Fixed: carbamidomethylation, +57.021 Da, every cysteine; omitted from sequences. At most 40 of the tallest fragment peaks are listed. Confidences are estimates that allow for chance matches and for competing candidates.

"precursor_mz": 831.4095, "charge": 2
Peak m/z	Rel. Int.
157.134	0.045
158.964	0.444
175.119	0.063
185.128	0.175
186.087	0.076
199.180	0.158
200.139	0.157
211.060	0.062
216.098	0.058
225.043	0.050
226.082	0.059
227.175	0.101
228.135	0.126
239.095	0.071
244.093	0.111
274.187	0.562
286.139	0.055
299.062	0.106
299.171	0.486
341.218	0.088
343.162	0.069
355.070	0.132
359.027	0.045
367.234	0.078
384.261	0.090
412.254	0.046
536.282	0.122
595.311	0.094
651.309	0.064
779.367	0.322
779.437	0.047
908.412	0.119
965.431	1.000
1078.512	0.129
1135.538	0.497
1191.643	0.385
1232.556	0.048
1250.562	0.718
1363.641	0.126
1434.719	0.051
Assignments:
y1: 175.119
y2: 274.187
y4: 536.282
y5: 651.309
y7: 779.367
y8: 908.412
y9: 965.431
y10: 1078.512
y11: 1135.538
y12: 1250.562
y13: 1363.641
b2: 185.128
b3: 299.171
b4: 412.254
y12-H2O: 1232.556
a2: 157.134
a4: 384.261
internal-AN: 186.087
internal-NI-CO: 200.139
internal-GEG-H2O: 226.082
internal-NI: 228.135
internal-GEG: 244.093
internal-IDG: 286.139
internal-NID: 343.162
ID: IANIDGLGEGADFDVR (0.99)
Elemental formula: C71H112N20O26; Precursor error: -0.7 ppm; Matched intensity: 73%; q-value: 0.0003; Taxon: Nitrososphaera viennensis; Precursor neutral mass: 1660.804 Da

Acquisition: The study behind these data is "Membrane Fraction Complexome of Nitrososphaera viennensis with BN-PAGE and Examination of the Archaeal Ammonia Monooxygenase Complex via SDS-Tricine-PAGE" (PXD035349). The material is from Nitrososphaera viennensis EN76. Membrane fractions were isolated by ultracentrifugation, solubilised with DDM and separated by 3-12% BN-PAGE or 15% SDS-Tricine-PAGE. Gel bands were reduced, alkylated and digested with trypsin, chymotrypsin or GluC, then desalted on C18 StageTips. Analysis by nanoLC-MS/MS on a Q Exactive HF-X with HCD. Sample details: strain: EN76; material: membrane fraction; medium: freshwater medium with ammonium chloride and pyruvate; setting: continuous bioreactor culture; extract: n-dodecyl-beta-D-maltoside solubilised membrane proteins, gel bands. Proteolytic enzyme: trypsin. These are deconvoluted peaks, so an ion of higher charge, the precursor included, can appear at its 1+ m/z.